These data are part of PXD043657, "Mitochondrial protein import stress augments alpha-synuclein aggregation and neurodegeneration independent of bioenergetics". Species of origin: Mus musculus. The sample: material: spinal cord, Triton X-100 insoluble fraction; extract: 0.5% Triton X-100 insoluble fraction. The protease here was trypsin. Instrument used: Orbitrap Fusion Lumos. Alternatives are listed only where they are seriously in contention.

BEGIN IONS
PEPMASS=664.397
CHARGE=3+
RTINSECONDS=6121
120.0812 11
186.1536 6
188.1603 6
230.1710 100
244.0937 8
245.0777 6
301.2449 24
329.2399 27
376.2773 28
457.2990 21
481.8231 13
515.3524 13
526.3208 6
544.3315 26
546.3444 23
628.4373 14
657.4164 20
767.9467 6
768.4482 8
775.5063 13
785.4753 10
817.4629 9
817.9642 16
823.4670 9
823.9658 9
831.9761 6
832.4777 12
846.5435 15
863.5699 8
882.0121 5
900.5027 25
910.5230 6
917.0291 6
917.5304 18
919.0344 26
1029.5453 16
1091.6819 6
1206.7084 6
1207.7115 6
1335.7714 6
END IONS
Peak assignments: 1091.6819: y7 | 546.3444: y7^2 | 1206.7084: y8 | 544.3315: b3 | 657.4164: b4 | 785.4753: b5 | 900.5027: b6 | 526.3208: b3-H2O | 768.4482: b5-NH3 | 230.1710: whole tag | 1207.7115: y8 M+1
Interpretation: [TMT6plex]-NSILQDYGK[TMT6plex]ILP[Oxidation]R
Confidence in the match: very low
Other candidates: [TMT6plex]-NSILDQYGK[TMT6plex]ILP[Oxidation]R (very low)
Two adjacent residues could be the other way round.
Observed mass: 1990.169 Da